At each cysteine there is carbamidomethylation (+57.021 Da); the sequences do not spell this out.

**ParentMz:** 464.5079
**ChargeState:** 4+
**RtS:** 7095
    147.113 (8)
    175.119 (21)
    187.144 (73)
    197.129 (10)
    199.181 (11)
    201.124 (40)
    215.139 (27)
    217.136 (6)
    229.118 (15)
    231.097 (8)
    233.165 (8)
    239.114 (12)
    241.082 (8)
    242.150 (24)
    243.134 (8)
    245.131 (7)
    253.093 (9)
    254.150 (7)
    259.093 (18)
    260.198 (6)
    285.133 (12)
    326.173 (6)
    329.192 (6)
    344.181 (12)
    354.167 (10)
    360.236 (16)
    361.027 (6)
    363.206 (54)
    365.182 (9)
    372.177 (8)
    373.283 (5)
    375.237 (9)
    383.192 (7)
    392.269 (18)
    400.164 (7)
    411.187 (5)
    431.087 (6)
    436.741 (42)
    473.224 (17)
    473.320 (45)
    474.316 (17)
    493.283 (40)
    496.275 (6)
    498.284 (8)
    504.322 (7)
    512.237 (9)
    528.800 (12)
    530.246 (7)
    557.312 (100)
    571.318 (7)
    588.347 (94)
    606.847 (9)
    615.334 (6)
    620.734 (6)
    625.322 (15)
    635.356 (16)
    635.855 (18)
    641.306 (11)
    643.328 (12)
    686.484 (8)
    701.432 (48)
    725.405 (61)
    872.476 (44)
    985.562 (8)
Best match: TLEELGVGALFHDIGKR (prob. 0.99)
Modified residues: none
Bonds covered: 14 of 16
Neutral mass: 1854.002 Da
Order not fixed by the main ion series: T1-L2, G15-K16
Ions assigned:
| m/z | ion |
|---|---|
| 175.119 | y1 |
| 187.144 | a2 |
| 197.129 | b2-H2O |
| 201.124 | internal DI-CO |
| 215.139 | b2 |
| 229.118 | internal DI |
| 231.097 | internal EE-CO |
| 241.082 | internal EE-H2O |
| 242.150 | internal GAL |
| 243.134 | internal LE |
| 253.093 | internal HD |
| 259.093 | internal EE |
| 285.133 | internal FH |
| 326.173 | b3-H2O |
| 329.192 | y8(3+) |
| 344.181 | b3 |
| 354.167 | internal LEE-H2O |
| 360.236 | y3 |
| 363.206 | y6(2+) |
| 372.177 | internal LEE |
| 400.164 | internal FHD |
| 436.741 | y7(2+) |
| 473.224 | b4 |
| 473.320 | y4 |
| 493.283 | y8(2+) |
| 528.800 | y9(2+) |
| 557.312 | y10(2+) |
| 571.318 | y5-NH3 |
| 588.347 | y5 |
| 606.847 | y11(2+) |
| 615.334 | a6 |
| 625.322 | b6-H2O |
| 635.356 | y12(2+) |
| 635.855 | y12(2+)+i |
| 643.328 | b6 |
| 725.405 | y6 |
| 872.476 | y7 |
| 985.562 | y8 |

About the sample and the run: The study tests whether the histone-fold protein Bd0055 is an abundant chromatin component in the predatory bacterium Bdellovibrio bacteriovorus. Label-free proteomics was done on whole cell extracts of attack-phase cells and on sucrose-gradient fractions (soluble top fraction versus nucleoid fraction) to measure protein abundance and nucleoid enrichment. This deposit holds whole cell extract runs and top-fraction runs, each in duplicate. Sample details: organism: Bdellovibrio bacteriovorus; material: cells; extract: whole cell extract; method: Q Exactive, HCD, 120 min gradient. Enzyme used for proteolysis: trypsin. These are HCD spectra.